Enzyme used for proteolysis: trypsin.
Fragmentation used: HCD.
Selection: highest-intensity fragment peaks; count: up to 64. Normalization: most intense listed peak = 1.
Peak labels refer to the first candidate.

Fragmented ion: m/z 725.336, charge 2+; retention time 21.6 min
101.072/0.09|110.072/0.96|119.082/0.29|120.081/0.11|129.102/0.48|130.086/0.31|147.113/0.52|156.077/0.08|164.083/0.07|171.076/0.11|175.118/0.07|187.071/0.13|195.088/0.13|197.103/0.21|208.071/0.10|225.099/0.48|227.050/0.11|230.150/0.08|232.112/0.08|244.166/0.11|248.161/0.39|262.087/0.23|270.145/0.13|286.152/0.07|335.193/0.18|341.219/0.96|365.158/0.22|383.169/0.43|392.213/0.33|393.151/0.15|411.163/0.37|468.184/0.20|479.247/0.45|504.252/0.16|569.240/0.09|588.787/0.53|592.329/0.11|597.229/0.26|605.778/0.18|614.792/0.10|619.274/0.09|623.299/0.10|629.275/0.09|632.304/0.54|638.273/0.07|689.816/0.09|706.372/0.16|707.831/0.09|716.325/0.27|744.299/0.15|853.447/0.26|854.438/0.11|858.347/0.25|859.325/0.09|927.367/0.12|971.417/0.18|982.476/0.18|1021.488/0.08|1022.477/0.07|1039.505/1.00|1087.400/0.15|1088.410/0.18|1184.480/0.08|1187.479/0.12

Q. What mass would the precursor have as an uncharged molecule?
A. Multiplying (m/z − 1.00728) by 2 gives a neutral mass of 1448.657 Da.

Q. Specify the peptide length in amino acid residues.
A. It contains 14 residues.

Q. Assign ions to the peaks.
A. 147.11 -> y1 | 248.16 -> y2 | 335.19 -> y3 | 392.21 -> y4 | 479.25 -> y5 | 592.33 -> y6 | 706.37 -> y7 | 853.45 -> y8 | 982.48 -> y9 | 1039.51 -> y10 | 588.79 -> y11++ | 632.30 -> y12++ | 689.82 -> y13++ | 187.07 -> b2 | 411.16 -> b4 | 468.18 -> b5 | 597.23 -> b6 | 744.30 -> b7 | 858.35 -> b8 | 971.42 -> b9 | 129.10 -> y1-H2O | 130.09 -> y1-NH3 | 230.15 -> y2-H2O | 1021.49 -> y10-H2O | 1022.48 -> y10-NH3 | 623.30 -> y12-H2O++ | 393.15 -> b4-H2O | 383.17 -> a4 | 716.33 -> prec-H2O++ | 195.09 -> internal-HG | 197.10 -> internal-SH-CO | 225.10 -> internal-SH | 110.07 -> immonium H | 120.08 -> immonium F

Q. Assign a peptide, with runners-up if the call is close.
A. ADSHGEFNLSGSTK
Confidence: 99%

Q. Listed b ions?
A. b2, b4, b5, b6, b7, b8 and b9.

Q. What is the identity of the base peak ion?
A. The peak at m/z 1039.505 belongs to y10, i.e. the last 10 residues (GEFNLSGSTK), charge 1+.

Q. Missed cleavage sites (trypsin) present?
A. It has none.